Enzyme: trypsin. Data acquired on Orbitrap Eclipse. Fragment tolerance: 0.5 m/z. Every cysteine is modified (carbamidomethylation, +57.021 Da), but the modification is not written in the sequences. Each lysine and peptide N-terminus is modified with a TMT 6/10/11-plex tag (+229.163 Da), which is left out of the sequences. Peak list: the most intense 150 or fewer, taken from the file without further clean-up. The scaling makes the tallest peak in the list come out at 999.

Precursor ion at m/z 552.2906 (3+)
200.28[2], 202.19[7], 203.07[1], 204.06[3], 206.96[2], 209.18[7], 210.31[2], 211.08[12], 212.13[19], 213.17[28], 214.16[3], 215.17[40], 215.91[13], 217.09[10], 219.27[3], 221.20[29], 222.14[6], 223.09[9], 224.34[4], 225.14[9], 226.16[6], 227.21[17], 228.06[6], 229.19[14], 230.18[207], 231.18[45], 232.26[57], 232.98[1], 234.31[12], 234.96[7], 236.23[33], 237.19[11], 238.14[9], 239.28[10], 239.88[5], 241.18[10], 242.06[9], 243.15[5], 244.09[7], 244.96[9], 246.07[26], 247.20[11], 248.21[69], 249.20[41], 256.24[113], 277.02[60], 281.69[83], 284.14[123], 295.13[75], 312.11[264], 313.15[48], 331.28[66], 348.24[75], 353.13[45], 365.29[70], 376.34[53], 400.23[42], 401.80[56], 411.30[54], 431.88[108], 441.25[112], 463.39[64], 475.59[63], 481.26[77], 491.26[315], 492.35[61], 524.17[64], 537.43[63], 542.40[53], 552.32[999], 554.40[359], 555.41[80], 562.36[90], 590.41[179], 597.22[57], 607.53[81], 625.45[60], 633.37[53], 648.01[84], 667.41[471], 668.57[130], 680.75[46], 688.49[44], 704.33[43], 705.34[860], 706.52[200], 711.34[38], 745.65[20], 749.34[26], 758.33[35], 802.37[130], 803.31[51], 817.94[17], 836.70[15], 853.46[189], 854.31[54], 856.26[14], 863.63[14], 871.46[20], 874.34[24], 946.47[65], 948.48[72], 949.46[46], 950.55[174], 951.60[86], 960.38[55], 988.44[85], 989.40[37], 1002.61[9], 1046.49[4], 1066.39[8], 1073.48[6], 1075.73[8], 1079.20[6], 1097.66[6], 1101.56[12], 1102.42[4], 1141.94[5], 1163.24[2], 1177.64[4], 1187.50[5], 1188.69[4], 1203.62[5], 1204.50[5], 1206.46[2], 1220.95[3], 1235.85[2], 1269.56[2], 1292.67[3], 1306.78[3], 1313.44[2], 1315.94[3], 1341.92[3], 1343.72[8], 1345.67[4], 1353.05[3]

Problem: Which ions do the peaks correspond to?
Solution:
| m/z | ion |
|---|---|
| 221.20 | y3(2+) |
| 295.13 | y2-NH3 |
| 312.11 | y2 |
| 331.28 | b1 |
| 401.80 | b5(2+) |
| 441.25 | y3 |
| 491.26 | b2 |
| 492.35 | b2 M+1 |
| 542.40 | b7-H2O(2+) |
| 554.40 | y4 |
| 555.41 | y4 M+1 |
| 562.36 | a3 |
| 590.41 | b3 |
| 667.41 | y5 |
| 668.57 | y5 M+1 |
| 705.34 | b4 |
| 706.52 | b4 M+1 |
| 802.37 | b5 |
| 803.31 | b5 M+1 |
| 853.46 | y6 |
| 854.31 | y6 M+1 |
| 950.55 | y7 |
| 951.60 | y7 M+1 |
| 988.44 | b6 |
| 989.40 | b6 M+1 |

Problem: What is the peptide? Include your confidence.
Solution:
1. TCVDPWLLEHR (prob. 99%)

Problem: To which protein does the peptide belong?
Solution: E3 ubiquitin-protein ligase RNF128 (Rnf128, Q9D304), residues 302 to 312.

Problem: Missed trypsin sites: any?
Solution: Count: 0.

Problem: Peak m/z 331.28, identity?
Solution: m/z 331.28 is assigned as b1, that is, the first residue (T), charge 1+.